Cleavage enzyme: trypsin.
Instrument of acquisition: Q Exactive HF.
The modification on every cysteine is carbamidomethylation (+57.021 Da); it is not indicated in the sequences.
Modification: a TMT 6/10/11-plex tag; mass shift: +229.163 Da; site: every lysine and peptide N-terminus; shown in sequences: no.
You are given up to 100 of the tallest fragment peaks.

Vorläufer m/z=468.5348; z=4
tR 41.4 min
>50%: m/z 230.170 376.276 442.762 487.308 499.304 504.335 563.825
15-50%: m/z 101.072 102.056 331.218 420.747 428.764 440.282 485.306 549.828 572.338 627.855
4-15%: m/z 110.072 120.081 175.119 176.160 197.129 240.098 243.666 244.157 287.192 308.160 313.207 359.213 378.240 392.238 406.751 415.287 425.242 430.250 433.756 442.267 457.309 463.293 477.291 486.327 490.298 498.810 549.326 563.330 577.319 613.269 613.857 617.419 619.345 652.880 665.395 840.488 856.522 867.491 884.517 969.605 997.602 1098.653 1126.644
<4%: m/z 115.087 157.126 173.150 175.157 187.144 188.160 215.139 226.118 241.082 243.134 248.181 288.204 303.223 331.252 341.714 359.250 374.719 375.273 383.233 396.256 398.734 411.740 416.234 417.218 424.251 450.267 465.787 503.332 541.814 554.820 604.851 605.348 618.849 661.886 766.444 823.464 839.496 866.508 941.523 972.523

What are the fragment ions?
376.276: y1, 504.335: y2, 617.419: y3, 457.309: b2, 341.714: b4(2+), 392.238: b5(2+), 884.517: b6, 442.762: b6(2+), 997.602: b7, 499.304: b7(2+), 1126.644: b8, 563.825: b8(2+), 627.855: b9(2+), 359.250: y1-NH3, 486.327: y2-H2O, 487.308: y2-NH3, 244.157: y2-NH3(2+), 440.282: b2-NH3, 665.395: b4-NH3, 766.444: b5-NH3, 383.233: b5-H2O(2+), 866.508: b6-H2O, 867.491: b6-NH3, 433.756: b6-H2O(2+), 490.298: b7-H2O(2+), 554.820: b8-H2O(2+), 618.849: b9-H2O(2+), 619.345: b9-NH3(2+), 856.522: a6, 969.605: a7, 1098.653: a8, 187.144: int. TL-CO, 197.129: int. TL-H2O, 215.139: int. TL, 226.118: int. PQ, 243.134: int. LE, 101.072: immonium Q, 102.056: immonium E, 230.170: intact tag

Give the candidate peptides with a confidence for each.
{"ARPQTTLEQLQK": "99%"}

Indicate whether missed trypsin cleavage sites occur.
None were missed.

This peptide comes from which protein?
3-ketoacyl-CoA thiolase, mitochondrial (Acaa2, Q8BWT1), residues 223 to 234.

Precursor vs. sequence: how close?
We calculate m/z 468.5333, so the error is +3.1 ppm.

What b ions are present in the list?
b2, b4, b5, b6, b7, b8 and b9.